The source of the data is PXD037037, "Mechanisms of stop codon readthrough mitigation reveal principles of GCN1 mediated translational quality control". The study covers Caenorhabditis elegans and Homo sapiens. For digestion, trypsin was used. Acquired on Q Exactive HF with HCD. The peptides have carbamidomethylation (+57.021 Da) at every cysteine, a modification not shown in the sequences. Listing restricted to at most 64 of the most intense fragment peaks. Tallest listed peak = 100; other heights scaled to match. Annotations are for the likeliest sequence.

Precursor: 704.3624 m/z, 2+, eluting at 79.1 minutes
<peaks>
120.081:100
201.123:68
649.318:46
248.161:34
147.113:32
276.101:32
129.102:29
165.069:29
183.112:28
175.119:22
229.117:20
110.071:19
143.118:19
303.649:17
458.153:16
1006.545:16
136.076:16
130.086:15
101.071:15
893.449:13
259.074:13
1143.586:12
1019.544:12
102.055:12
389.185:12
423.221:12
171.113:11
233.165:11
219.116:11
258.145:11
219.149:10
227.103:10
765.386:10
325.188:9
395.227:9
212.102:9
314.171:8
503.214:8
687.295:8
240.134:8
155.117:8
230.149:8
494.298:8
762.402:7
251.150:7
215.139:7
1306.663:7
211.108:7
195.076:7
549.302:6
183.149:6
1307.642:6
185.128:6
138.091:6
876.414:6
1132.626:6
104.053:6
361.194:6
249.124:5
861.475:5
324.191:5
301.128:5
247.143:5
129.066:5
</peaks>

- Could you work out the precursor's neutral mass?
  The calculation (m/z − 1.00728) × 2 returns 1406.710 Da.

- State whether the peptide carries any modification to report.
  Yes, the peptide is modified: oxidation on M1.

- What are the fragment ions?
  147.113: y1 +K, 423.221: y3 +FE, 649.318: y5 +PE, 762.402: y6 +L, 861.475: y7 +V, 1019.544: y9 +GT, 1132.626: y10 +L, 276.101: b2 +M(+15.99)Q, 389.185: b3 +L, 129.102: y1-18, 130.086: y1-17, 258.145: y2-18, 212.102: b2-64, 259.074: b2-17, 325.188: b3-64, 361.194: a3, 503.214: int. PEFE, 101.071: imm. Q, 102.055: imm. E, 104.053: imm. M, 120.081: imm. F

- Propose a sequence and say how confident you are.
  #1 M(+15.99)QLGTVLPEFEK, probability 99%